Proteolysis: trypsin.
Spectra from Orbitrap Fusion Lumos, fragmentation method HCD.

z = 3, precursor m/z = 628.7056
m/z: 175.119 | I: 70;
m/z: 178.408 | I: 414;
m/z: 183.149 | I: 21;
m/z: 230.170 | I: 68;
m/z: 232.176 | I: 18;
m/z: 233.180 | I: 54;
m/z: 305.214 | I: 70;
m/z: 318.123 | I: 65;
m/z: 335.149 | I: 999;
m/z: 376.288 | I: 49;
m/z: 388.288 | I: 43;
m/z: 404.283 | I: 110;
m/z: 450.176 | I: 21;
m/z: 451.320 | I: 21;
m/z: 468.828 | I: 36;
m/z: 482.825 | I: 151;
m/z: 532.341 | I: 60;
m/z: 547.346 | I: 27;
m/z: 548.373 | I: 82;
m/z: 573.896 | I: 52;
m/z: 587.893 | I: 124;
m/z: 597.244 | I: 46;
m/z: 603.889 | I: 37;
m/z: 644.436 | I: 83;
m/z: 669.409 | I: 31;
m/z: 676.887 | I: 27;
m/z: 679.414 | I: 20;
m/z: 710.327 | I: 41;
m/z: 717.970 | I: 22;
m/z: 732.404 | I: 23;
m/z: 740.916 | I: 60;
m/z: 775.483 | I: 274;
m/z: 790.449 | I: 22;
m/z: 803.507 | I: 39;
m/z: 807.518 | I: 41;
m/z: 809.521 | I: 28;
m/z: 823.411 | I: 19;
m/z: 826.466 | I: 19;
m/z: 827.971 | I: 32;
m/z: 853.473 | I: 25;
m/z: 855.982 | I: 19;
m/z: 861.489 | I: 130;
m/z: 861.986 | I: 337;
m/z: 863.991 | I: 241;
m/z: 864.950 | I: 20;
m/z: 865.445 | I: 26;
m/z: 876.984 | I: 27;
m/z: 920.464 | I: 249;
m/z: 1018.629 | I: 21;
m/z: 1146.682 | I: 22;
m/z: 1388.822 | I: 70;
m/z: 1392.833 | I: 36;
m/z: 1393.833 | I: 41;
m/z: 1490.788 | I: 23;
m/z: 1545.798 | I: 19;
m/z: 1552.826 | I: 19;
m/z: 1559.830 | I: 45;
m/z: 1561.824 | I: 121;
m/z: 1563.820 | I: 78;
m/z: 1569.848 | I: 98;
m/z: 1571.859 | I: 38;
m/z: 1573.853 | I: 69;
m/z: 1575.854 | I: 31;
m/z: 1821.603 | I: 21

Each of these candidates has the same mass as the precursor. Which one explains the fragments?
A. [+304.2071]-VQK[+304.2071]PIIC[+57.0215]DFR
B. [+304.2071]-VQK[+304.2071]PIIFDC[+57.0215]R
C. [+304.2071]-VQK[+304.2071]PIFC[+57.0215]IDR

Chosen: B ([+304.2071]-VQK[+304.2071]PIIFDC[+57.0215]R). The b and y ions that match come to 12 for A, 16 for B and 10 for C.

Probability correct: 99%
Ion assignments: y1 175.119, intact tag 305.214, y2-NH3 318.123, y2 335.149, a1 376.288, b1 404.283, y3 450.176, b3^2 482.825, b2 532.341, b5^2 587.893, y4 597.244, b6^2 644.436, y8^2 676.887, y5 710.327, b7^2 717.970, y9-NH3^2 732.404, y9^2 740.916, b8^2 775.483, y6 823.411, y7 920.464